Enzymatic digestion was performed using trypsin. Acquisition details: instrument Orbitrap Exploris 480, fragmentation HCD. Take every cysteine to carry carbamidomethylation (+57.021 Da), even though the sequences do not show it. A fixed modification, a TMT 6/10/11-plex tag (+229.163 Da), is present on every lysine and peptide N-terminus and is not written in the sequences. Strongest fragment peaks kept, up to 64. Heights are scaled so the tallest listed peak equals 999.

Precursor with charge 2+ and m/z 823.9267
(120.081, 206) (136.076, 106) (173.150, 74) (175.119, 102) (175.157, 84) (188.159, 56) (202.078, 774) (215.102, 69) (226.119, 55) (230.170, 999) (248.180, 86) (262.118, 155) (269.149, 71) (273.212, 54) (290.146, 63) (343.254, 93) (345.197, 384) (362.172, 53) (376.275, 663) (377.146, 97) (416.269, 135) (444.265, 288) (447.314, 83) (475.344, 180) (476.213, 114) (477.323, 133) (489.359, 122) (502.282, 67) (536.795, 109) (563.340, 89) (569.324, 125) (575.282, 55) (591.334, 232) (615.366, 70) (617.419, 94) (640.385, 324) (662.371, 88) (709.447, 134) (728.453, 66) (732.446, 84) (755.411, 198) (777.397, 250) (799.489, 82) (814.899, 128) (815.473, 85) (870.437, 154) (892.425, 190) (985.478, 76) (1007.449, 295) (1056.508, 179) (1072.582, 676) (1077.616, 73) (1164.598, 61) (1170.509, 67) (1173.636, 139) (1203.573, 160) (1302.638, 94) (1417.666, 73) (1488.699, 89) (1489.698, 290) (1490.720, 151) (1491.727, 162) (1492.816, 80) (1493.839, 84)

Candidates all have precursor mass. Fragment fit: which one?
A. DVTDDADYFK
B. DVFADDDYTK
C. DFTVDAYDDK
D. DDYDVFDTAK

B, peptide DVFADDDYTK. Series b and y, matched ions: 5 for A, 16 for B, 3 for C and 4 for D.

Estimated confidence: probable, 90%
Peak identities: 120.081: immonium F, 136.076: immonium Y, 230.170: intact tag, 345.197: b1, 376.275: y1, 416.269: a2, 444.265: b2, 477.323: y2, 563.340: a3, 591.334: b3, 640.385: y3, 662.371: b4, 755.411: y4, 777.397: b5, 870.437: y5, 892.425: b6, 1007.449: b7, 1056.508: y7, 1170.509: b8, 1203.573: y8, 1302.638: y9